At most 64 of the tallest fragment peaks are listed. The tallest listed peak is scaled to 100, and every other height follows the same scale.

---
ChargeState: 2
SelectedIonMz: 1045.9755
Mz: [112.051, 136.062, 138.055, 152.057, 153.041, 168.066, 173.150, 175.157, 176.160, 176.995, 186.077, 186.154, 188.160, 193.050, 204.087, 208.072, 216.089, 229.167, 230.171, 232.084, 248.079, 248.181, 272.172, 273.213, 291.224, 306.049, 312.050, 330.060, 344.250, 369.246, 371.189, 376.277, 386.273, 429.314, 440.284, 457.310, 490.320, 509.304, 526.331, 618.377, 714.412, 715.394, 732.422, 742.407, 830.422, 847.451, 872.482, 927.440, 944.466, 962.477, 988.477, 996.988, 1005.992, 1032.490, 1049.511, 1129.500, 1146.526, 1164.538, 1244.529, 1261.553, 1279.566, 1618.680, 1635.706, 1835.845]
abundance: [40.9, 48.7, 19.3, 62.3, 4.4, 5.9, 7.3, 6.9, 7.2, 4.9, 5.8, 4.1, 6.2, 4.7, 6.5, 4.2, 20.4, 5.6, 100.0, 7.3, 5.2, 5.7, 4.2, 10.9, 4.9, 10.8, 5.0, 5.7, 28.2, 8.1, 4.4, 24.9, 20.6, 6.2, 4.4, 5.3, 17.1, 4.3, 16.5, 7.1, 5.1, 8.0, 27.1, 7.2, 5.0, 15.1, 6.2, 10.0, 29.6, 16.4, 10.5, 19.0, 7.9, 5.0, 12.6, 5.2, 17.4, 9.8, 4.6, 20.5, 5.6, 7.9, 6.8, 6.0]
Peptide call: [TMT6plex]-RAS[Phospho]SESDSDDNQNK[TMT6plex]
Reliability: tentative, 55%
Could also be: [TMT6plex]-RASSES[Phospho]DSDDNQNK[TMT6plex] (doubtful, 20%); [TMT6plex]-RASS[Phospho]ESDSDDNQNK[TMT6plex] (doubtful, 20%)
Protein match: RNA polymerase-associated protein CTR9 homolog (Ctr9, Q62018)
Measured neutral mass: 2089.936 Da
Peaks accounted for (best match):
| m/z | ion |
|---|---|
| 230.171 | tag ion |
| 944.466 | b7-H3PO4 |
| 732.422 | y4 |
| 376.277 | y1 |
| 386.273 | b1 |
| 1261.553 | b10-H3PO4 |
| 996.988 | precursor-H3PO4(2+) |
| 1146.526 | b9-H3PO4 |
| 490.320 | y2 |
| 526.331 | b3-H3PO4 |
| 962.477 | y6 |
| 847.451 | y5 |
| 1049.511 | y7 |
| 1164.538 | y8 |
| 715.394 | y4-NH3 |
| 742.407 | b5-H3PO4 |
| 618.377 | y3 |
| 429.314 | a2 |
| 457.310 | b2 |
| 714.412 | y4-H2O |
| 830.422 | y5-NH3 |
| 1032.490 | y7-NH3 |
| 440.284 | b2-NH3 |

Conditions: Sample organism: Mus musculus.